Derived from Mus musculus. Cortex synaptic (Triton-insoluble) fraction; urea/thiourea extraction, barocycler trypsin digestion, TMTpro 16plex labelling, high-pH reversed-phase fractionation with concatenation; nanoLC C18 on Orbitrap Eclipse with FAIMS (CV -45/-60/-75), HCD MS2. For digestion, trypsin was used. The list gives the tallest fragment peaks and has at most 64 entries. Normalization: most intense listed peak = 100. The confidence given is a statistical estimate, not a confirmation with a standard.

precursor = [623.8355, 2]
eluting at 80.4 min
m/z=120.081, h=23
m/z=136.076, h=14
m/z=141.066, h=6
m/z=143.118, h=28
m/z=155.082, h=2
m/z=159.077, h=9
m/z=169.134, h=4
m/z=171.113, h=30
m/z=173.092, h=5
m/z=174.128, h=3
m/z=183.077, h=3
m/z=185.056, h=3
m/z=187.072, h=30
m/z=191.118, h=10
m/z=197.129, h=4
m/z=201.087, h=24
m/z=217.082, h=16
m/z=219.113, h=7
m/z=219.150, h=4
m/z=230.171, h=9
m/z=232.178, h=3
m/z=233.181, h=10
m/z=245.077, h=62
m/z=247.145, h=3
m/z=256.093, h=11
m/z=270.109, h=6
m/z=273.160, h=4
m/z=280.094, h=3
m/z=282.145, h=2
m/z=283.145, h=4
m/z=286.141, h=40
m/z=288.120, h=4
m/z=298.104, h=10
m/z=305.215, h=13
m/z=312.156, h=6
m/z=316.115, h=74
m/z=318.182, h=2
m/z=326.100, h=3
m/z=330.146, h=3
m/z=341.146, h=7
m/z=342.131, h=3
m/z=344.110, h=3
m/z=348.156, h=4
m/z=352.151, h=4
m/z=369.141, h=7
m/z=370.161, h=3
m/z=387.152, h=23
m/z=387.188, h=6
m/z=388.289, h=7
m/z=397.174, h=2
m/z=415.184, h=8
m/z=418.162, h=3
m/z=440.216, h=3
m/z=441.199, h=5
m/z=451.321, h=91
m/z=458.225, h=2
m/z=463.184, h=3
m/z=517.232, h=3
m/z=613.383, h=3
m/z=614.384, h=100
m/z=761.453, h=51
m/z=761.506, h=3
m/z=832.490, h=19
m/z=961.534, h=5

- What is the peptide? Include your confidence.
    VADEAFYK[+304.2071] | 0.99

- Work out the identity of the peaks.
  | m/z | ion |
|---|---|
| 120.081 | F immonium |
| 136.076 | Y immonium |
| 143.118 | a2 |
| 159.077 | int(AD-CO) |
| 171.113 | b2 |
| 173.092 | int(EA-CO) |
| 183.077 | int(EA-H2O) |
| 187.072 | int(AD) |
| 191.118 | int(AF-CO) |
| 201.087 | int(EA) |
| 217.082 | int(DE-CO) |
| 219.113 | int(AF) |
| 245.077 | int(DE) |
| 286.141 | b3 |
| 298.104 | int(ADE-H2O) |
| 305.215 | cleaved tag |
| 316.115 | int(ADE) |
| 330.146 | int(EAF-H2O) |
| 348.156 | int(EAF) |
| 387.152 | int(ADEA) |
| 387.188 | a4 |
| 397.174 | b4-H2O |
| 415.184 | b4 |
| 451.321 | y1 |
| 463.184 | int(DEAF) |
| 614.384 | y2 |
| 761.453 | y3 |
| 832.490 | y4 |
| 961.534 | y5 |

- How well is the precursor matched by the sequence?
  The calculated m/z equals 623.8356; accordingly, the error equals -0.1 ppm.

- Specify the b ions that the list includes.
  b2, b3 and b4.

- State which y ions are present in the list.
  y1, y2, y3, y4 and y5.

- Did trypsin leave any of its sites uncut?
  None.